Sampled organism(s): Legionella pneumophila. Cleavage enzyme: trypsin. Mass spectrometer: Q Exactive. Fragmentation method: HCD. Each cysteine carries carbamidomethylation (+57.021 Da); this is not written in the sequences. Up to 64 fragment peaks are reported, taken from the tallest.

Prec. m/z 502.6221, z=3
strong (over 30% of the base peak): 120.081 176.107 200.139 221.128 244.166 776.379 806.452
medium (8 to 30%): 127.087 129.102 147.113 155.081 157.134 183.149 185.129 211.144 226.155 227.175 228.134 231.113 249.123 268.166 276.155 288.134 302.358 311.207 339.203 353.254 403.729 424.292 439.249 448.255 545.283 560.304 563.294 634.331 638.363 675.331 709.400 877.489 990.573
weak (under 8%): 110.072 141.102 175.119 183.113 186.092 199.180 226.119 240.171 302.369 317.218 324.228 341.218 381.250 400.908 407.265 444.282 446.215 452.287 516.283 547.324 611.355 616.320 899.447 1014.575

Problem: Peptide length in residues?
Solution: A total of 15 residues.

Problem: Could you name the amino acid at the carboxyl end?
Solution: Lysine [K].

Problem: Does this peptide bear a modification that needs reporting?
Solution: No, there is none to report.

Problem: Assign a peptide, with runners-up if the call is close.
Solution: FTGPLLAPAGHTVPK
Chance of being right: 0.99
Close rivals: n/a

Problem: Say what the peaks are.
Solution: 110.072 is immonium H, 120.081 is immonium F, 127.087 is int GP-CO, 129.102 is y1-H2O, 147.113 is y1, 155.081 is int GP, 157.134 is int LA-CO, 183.149 is int PL-CO, 185.129 is int LA, 199.180 is int LL-CO, 211.144 is int PL, 221.128 is a2, 226.119 is int PAG, 226.155 is y2-H2O, 227.175 is int LL, 231.113 is b2-H2O, 244.166 is y2, 249.123 is b2, 268.166 is int GPL, 288.134 is b3-H2O, 324.228 is int PLL, 381.250 is int GPLL, 400.908 is y12+++, 403.729 is y8++, 439.249 is y9++, 444.282 is y4, 516.283 is b5, 563.294 is int PAGHTV, 611.355 is b6-H2O, 638.363 is y6, 709.400 is y7, 806.452 is y8, 877.489 is y9, 990.573 is y10